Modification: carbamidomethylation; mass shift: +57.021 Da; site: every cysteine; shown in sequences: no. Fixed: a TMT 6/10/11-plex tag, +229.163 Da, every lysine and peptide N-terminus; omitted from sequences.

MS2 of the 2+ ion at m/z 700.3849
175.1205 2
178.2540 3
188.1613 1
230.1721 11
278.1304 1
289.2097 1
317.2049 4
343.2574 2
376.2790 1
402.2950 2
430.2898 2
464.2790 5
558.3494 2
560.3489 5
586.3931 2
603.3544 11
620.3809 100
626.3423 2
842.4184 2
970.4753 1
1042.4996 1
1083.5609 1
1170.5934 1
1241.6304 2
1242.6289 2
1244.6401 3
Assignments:
ion	m/z
y1 +K	376.28
y3 +M(diox)S	626.34
y5 +SE	842.42
y6 +Q	970.48
y7 +I	1083.56
b1 +S	317.20
b2 +I	430.29
b3 +Q	558.35
a1	289.21
a2	402.30
tag ion	230.17
First choice: SIQSEM(diox)SK
Probability: 0.40
Competing matches: none of these (confidence 0.60)
Measured neutral mass: 1398.755 Da

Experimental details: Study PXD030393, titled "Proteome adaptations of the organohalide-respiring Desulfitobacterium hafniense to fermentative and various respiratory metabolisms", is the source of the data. The biological source of the sample is Desulfitobacterium hafniense DCB-2. Sample details: strain: DCB-2; material: cells; extract: OFF-Gel peptide fraction; fraction: 07. Digestion enzyme: trypsin. Mass spectrometer: Orbitrap Fusion Lumos. Fragmentation method: HCD.